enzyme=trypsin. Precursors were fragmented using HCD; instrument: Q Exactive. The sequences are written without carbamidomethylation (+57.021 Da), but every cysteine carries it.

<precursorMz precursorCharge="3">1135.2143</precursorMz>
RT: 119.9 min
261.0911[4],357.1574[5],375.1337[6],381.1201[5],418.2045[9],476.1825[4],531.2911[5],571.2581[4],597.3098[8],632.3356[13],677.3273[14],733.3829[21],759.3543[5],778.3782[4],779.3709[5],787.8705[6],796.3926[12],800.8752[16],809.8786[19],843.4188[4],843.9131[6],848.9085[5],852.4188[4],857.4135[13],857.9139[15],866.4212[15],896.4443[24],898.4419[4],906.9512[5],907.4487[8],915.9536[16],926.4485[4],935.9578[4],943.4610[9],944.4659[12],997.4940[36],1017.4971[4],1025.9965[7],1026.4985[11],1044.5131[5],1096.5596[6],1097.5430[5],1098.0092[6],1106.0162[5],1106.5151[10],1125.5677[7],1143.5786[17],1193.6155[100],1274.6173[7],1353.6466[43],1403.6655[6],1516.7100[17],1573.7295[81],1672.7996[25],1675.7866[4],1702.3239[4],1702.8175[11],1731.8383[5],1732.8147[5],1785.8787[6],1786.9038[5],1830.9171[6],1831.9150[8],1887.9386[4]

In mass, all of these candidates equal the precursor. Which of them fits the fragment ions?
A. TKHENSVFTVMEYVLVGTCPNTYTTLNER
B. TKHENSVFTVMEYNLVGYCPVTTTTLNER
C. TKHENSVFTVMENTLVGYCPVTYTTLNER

C. Totals of matched b and y ions: 12 for A, 10 for B and 31 for C.

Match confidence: near certain, 99%
Fragment ions: y3 = 418.2045; y4 = 531.2911; y5 = 632.3356; y6 = 733.3829; y7 = 896.4443; y8 = 997.4940; y9 = 1096.5596; y10 = 1193.6155; y10++ = 597.3098; y11 = 1353.6466; y11++ = 677.3273; y12 = 1516.7100; y13 = 1573.7295; y14 = 1672.7996; y15 = 1785.8787; b7 = 796.3926; b8 = 943.4610; b9 = 1044.5131; b10 = 1143.5786; b11 = 1274.6173; b12 = 1403.6655; b13++ = 759.3543; b14++ = 809.8786; b15 = 1731.8383; b15++ = 866.4212; b16 = 1830.9171; b16++ = 915.9536; b17 = 1887.9386; b17++ = 944.4659; b18++ = 1025.9965; b19++ = 1106.0162; b7-H2O = 778.3782; b7-NH3 = 779.3709; b9-H2O = 1026.4985; b10-H2O = 1125.5677; b14-H2O++ = 800.8752; b15-H2O++ = 857.4135; b15-NH3++ = 857.9139; b16-H2O++ = 906.9512; b16-NH3++ = 907.4487; b17-NH3++ = 935.9578; precursor++ = 1702.3239; internal-ME = 261.0911; internal-CPV = 357.1574; internal-MEN = 375.1337; internal-GYC = 381.1201; internal-MENT = 476.1825; b19++ isotope = 1106.5151; precursor++ isotope = 1702.8175; b16 isotope = 1831.9150